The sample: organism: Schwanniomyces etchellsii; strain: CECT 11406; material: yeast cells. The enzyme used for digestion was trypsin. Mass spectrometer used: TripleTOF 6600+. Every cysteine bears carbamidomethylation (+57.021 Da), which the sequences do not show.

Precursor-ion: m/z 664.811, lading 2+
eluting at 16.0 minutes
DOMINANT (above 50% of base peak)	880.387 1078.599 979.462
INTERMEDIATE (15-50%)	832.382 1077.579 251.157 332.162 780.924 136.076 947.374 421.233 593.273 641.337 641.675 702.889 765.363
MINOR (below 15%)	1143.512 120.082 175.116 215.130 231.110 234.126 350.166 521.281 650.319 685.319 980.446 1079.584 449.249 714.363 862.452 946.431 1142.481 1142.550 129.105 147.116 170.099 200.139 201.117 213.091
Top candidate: VSYVDDEAQFR
Match confidence: 99%
PTMs: none; Elemental formula: C58H85N15O21; Explained intensity: 37%; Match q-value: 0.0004; Neutral mass: 1327.607 Da
Peaks accounted for:
120.082	F immonium
136.076	Y immonium
175.116	y1
332.162	b3-H2O
350.166	b3
521.281	y4
650.319	y5
765.363	y6
880.387	y7
979.462	y8